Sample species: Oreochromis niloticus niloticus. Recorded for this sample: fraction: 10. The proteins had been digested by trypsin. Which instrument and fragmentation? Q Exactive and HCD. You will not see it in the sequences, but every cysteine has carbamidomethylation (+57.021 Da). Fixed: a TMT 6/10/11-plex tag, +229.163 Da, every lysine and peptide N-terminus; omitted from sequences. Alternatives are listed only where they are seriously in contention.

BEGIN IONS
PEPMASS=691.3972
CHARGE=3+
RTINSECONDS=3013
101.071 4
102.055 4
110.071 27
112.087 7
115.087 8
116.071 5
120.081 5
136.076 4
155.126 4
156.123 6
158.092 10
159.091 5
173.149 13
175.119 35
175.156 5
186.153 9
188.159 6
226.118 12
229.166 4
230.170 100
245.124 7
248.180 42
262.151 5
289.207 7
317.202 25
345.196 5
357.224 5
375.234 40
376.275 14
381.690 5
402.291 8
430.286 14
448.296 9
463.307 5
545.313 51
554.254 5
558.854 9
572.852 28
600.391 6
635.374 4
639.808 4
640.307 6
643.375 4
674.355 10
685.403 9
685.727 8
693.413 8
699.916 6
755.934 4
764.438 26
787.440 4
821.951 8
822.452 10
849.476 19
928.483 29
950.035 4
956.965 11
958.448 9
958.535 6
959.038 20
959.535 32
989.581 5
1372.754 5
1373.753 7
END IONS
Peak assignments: 175.119 is y1 +R, 262.151 is y2 +S, 375.234 is y3 +L, 928.483 is y8, 643.375 is y9 2+ +K, 699.916 is y10 2+ +L, 764.438 is y11 2+ +E, 821.951 is y12 2+ +N[+0.9840], 317.202 is b1 +S, 430.286 is b2 +I, 545.313 is b3 +N[+0.9840], 674.355 is b4 +E, 787.440 is b5 +L, 572.852 is b6 2+ +K, 685.403 is b8 2+ +PQ, 849.476 is b11 2+ +VND, 158.092 is y1-NH3, 245.124 is y2-NH3, 357.224 is y3-H2O, 289.207 is a1, 402.291 is a2, 685.727 is prec-NH3 3+, 226.118 is PQ internal, 554.254 is PQVND internal, 600.391 is ELK internal, 101.071 is Imm-Q, 102.055 is Imm-E, 112.087 is Imm-R-NH3, 230.170 is whole tag, 822.452 is y12 2+ M+1
Match: SIN[+0.9840]ELKPQVNDLSR 99%
Mods: deamidation on N3; Elemental formula: C84[13C]8H156N22[15N]2O29; Error: +0.9 ppm; Matched intensity: 62%; Protein: Fibrinogen beta chain (fgb, I3K9D6); Location: 148-161; Species: Oreochromis niloticus